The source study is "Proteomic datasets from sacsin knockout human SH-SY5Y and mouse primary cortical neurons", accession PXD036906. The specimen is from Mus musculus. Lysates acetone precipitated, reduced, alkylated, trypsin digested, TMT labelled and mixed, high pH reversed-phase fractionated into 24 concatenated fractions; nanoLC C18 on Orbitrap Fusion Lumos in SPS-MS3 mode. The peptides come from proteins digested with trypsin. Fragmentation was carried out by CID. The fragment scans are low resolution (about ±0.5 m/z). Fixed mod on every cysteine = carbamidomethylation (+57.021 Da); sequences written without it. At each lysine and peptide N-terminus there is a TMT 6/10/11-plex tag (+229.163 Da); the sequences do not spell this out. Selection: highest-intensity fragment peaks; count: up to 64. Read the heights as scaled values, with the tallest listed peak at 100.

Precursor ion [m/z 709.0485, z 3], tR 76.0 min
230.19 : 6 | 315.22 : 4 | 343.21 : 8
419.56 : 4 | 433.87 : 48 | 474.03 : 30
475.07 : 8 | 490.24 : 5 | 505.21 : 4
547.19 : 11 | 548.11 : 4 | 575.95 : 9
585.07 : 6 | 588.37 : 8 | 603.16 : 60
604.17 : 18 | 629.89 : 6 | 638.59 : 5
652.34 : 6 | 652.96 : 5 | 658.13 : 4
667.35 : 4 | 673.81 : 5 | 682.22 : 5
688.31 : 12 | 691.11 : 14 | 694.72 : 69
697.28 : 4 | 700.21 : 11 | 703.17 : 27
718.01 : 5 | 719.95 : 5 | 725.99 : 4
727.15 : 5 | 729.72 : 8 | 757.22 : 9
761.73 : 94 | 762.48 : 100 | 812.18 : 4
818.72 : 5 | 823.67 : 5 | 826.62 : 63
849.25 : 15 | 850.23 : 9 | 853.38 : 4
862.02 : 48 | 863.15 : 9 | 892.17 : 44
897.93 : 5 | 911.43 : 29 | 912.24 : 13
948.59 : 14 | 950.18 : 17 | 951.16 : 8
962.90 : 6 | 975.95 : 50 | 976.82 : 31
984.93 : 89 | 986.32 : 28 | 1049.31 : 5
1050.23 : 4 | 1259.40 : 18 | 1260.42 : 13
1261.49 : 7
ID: LFGYRPLVTMDEAVER 0.99
Formula: C93[13C]4H154N23[15N]O27S
Theoretical neutral mass: 2124.1241 Da
Precursor mass error: -0.2 ppm
Share of listed intensity explained: 57%
Bonds covered: 13 of 15
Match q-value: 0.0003
From protein: Sterol-4-alpha-carboxylate 3-dehydrogenase, decarboxylating (Nsdhl, Q9R1J0)
Position in protein: 335-350
Species: Mus musculus
Residues whose order the peaks leave open: Y4-R5, P6-L7
Ions assigned:
230.19 : 6 "unassigned" | 315.22 : 4 "a1" | 343.21 : 8 "b1"
419.56 : 4 "unassigned" | 433.87 : 48 "b5++" | 474.03 : 30 "y4"
475.07 : 8 "y4 isotope" | 490.24 : 5 "b2" | 505.21 : 4 "unassigned"
547.19 : 11 "b3" | 548.11 : 4 "b3 isotope" | 575.95 : 9 "unassigned"
585.07 : 6 "y5-H2O" | 588.37 : 8 "b8++" | 603.16 : 60 "y5"
604.17 : 18 "y5 isotope" | 629.89 : 6 "unassigned" | 638.59 : 5 "unassigned"
652.34 : 6 "unassigned" | 652.96 : 5 "unassigned" | 658.13 : 4 "unassigned"
667.35 : 4 "unassigned" | 673.81 : 5 "unassigned" | 682.22 : 5 "a4"
688.31 : 12 "unassigned" | 691.11 : 14 "unassigned" | 694.72 : 69 "unassigned"
697.28 : 4 "unassigned" | 700.21 : 11 "y6-H2O" | 703.17 : 27 "prec-H2O+++"
718.01 : 5 "y6" | 719.95 : 5 "unassigned" | 725.99 : 4 "unassigned"
727.15 : 5 "unassigned" | 729.72 : 8 "unassigned" | 757.22 : 9 "unassigned"
761.73 : 94 "b11++" | 762.48 : 100 "unassigned" | 812.18 : 4 "unassigned"
818.72 : 5 "unassigned" | 823.67 : 5 "unassigned" | 826.62 : 63 "b12++"
849.25 : 15 "y7" | 850.23 : 9 "y7 isotope" | 853.38 : 4 "unassigned"
862.02 : 48 "b13++" | 863.15 : 9 "unassigned" | 892.17 : 44 "y15++"
897.93 : 5 "unassigned" | 911.43 : 29 "b14++" | 912.24 : 13 "unassigned"
948.59 : 14 "unassigned" | 950.18 : 17 "y8" | 951.16 : 8 "y8 isotope"
962.90 : 6 "unassigned" | 975.95 : 50 "b15++" | 976.82 : 31 "unassigned"
984.93 : 89 "unassigned" | 986.32 : 28 "unassigned" | 1049.31 : 5 "y9"
1050.23 : 4 "y9 isotope" | 1259.40 : 18 "y11" | 1260.42 : 13 "y11 isotope"
1261.49 : 7 "unassigned"